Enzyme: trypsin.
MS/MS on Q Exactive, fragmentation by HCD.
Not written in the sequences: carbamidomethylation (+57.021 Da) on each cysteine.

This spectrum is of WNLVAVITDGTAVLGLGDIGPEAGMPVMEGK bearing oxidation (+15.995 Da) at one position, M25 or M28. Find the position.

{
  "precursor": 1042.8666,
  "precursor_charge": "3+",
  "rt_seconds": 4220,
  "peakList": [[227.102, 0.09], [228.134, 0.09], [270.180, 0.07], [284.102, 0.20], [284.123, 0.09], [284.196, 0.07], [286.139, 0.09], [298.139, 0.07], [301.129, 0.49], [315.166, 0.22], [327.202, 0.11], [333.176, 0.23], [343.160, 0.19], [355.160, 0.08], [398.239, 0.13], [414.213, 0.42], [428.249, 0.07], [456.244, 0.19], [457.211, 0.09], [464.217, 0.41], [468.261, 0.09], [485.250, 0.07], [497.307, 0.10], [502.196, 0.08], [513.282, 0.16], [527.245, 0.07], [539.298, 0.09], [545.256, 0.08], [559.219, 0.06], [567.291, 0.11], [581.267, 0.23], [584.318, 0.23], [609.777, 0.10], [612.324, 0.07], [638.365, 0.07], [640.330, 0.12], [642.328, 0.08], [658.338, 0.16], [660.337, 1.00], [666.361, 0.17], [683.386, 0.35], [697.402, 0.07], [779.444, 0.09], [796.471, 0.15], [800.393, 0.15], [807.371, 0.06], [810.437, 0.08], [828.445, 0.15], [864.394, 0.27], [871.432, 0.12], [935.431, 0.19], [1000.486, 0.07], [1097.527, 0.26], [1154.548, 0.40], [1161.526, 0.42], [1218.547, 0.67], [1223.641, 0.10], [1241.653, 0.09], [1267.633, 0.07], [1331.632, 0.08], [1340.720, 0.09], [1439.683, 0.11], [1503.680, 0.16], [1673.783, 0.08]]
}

The fragment evidence, y4 at 464.217 and y6 at 660.337, agrees with M25 but not with M28. M25 carries the modification: WNLVAVITDGTAVLGLGDIGPEAGM[Oxidation]PVMEGK.

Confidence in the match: 99%
Peak identities: 333.176 y3, 464.217 y4, 660.337 y6, 807.371 y7, 864.394 y8, 935.431 y9, 1161.526 y11, 581.267 y11^2, 1218.547 y12, 609.777 y12^2, 1331.632 y13, 1503.680 y15, 1673.783 y17, 301.129 b2, 414.213 b3, 513.282 b4, 584.318 b5, 683.386 b6, 796.471 b7, 1241.653 b12, 1340.720 b13, 315.166 y3-18, 642.328 y6-18, 800.393 y8-64, 871.432 y9-64, 1097.527 y11-64, 1154.548 y12-64, 1267.633 y13-64, 1439.683 y15-64, 284.102 b2-17, 567.291 b5-17, 666.361 b6-17, 779.444 b7-17, 1223.641 b12-18, 227.102 internal PE, 228.134 internal NL, 270.180 internal VAV, 284.123 internal GPE, 284.196 internal LVA, 286.139 internal LGD, 298.139 internal PEA, 327.202 internal NLV, 343.160 internal GLGD, 355.160 internal GPEA, 398.239 internal NLVA, 457.211 internal PVME, 502.196 internal PEAGM[Oxidation]